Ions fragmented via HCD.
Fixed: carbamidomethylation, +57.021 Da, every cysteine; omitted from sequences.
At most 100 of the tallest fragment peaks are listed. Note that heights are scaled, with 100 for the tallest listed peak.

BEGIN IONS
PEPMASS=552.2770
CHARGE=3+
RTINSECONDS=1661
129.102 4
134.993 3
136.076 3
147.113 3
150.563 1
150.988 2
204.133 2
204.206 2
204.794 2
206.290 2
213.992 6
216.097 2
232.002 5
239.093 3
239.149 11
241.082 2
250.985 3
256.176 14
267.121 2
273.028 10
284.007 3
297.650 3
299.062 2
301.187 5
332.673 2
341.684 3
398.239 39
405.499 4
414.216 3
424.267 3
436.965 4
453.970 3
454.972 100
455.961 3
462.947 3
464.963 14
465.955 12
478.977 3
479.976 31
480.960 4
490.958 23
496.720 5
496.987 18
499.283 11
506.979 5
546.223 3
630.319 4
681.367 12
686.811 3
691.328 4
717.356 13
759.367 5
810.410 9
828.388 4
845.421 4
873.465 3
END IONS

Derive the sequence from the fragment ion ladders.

The precursor ion (m/z 552.2770, charge 3+) has a neutral mass of 1653.809 Da.

The y series is read from the C-terminus and starts from water plus a proton (19.018):
y1 147.113: +128.095 = K
y2 204.133: +57.020 = G
y3 301.187: +97.054 = P
y4 398.239: +97.052 = P
y5 499.283: +101.044 = T
y6 630.319: +131.036 = M
y7 717.356: +87.037 = S
y8 845.421: +128.065 = Q
Spacing between the final y ion and MH+: 809.40 = residues not identified by this step

The b series is read from the N-terminus and starts from a proton (1.007):
b2 256.176: +255.169 = maybe R + V; order not shown
b4 424.267: +168.091 = maybe A + P; order not shown
b6 681.367: +257.100 = maybe A + W, or C(+57.02) + P, or E + Q; order not shown
b7 810.410: +129.043 = E

What the steps support is [255.169 Da][168.091 Da][257.100 Da]EQSMTPPGK; they leave the rest open.

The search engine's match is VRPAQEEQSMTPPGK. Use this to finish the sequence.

- VR: calculated 255.170, observed 255.169
- PA: calculated 168.090, observed 168.091
- QE: calculated 257.101, observed 257.100
The whole peptide comes to 1653.814 Da, against 1653.809 measured.

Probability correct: 99%
Explained peaks:
y4 398.239
b2 256.176
y7 717.356
b6 681.367
y5 499.283
b2-NH3 239.149
b7 810.410
y3 301.187
y8 845.421
y8-NH3 828.388
y13-H2O^2 691.328
y1-H2O 129.102
y6 630.319
y1 147.113
b4 424.267
b6-NH3^2 332.673
y2 204.133